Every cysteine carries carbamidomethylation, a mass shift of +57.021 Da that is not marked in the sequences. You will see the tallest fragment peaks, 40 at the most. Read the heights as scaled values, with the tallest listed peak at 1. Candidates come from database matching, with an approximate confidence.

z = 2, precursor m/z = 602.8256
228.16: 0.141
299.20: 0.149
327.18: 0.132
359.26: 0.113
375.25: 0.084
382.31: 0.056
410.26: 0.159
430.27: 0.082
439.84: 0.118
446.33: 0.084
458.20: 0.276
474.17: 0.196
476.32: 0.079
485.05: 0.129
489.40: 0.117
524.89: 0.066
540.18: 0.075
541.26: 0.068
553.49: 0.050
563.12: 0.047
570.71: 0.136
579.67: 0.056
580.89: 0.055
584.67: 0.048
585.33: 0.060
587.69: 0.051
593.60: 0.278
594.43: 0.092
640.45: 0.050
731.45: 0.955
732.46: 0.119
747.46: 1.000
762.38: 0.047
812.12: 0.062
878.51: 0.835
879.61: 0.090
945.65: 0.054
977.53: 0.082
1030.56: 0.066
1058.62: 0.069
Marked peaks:
ion	m/z
b3	228.16
a4	299.20
b4	327.18
y3	359.26
a5	430.27
y8++	439.84
b5	458.20
y9++	489.40
y10++	524.89
y11++	553.49
prec-H2O++	593.60
y7	747.46
y8	878.51
y8 13C	879.61
b10	945.65
y9	977.53
b11	1058.62
Proposed peptides:
- VGAVMPSGM[Oxidation]VIK	more likely than not
- VGAVM[Oxidation]PSGMVIK	less likely
The doubt is over which residue is modified.
Source protein: Uncharacterized protein (NWMN_1635, A0A0H3KDC8); Species: Staphylococcus aureus; Neutral mass: 1203.637 Da

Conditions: Organism(s): Staphylococcus aureus subsp. aureus str. Newman. The sample: strain: Newman; material: cells; medium: chemically defined medium without methionine; treatment: methionine addition after methionine deprivation; dose: 10 mM methionine; time: 60 min after methionine addition; method: Orbitrap Elite, label-free. The digestion used trypsin. Fragmentation was done with CID. Fragment masses are of low resolution, good to about 0.5 m/z.